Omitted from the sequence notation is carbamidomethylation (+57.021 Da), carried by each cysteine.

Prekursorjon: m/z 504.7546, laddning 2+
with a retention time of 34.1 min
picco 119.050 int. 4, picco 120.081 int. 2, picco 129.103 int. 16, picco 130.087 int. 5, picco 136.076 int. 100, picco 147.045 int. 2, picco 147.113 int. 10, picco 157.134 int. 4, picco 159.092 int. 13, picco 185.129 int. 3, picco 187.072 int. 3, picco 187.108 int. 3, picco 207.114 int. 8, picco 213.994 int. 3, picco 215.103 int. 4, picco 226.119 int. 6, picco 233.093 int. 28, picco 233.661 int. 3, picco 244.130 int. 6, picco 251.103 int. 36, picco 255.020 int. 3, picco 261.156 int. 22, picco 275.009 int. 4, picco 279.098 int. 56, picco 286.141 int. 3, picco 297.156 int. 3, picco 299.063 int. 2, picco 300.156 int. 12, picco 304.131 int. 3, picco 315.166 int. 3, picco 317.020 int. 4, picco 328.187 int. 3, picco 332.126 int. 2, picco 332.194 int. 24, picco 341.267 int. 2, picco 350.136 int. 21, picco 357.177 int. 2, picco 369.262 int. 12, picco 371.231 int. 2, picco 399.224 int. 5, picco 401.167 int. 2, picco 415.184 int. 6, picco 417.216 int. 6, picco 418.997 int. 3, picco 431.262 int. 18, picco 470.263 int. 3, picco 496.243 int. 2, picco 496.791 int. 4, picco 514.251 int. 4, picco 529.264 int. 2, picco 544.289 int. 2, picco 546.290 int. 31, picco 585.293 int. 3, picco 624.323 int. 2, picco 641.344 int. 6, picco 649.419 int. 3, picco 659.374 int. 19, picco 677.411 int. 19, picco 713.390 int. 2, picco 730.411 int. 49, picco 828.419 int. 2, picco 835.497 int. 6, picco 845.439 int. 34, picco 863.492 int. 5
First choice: YDALDVANK, 0.99
Mods: none; Calculated monoisotopic mass: 1007.4924 Da; Error: +2.3 ppm; Backbone bonds with an ion: 8 of 8; Species: Homo sapiens; Neutral mass: 1007.495 Da
Annotation: immonium Y = 136.076 | b2 = 279.098 | y7 = 730.411 | a2 = 251.103 | y8 = 845.439 | y5 = 546.290 | y3 = 332.194 | y2 = 261.156 | b3 = 350.136 | y6 = 659.374 | y4 = 431.262 | y1-18 = 129.103 | int. DAL = 300.156 | y1 = 147.113 | int. DALD = 415.184 | y2-17 = 244.130 | int. ALDV = 399.224 | y1-17 = 130.087 | int. DV = 215.103 | int. AL-28 = 157.134 | int. DVA = 286.141 | y3-17 = 315.166 | int. AL = 185.129 | int. DV-28 = 187.108 | int. DA = 187.072 | int. LDV = 328.187 | precursor-17^2 = 496.243 | y8-17 = 828.419 | y7-17 = 713.390 | y5-17 = 529.264 | b3-18 = 332.126

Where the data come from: The sample comes from Homo sapiens. The method of fragmentation was HCD.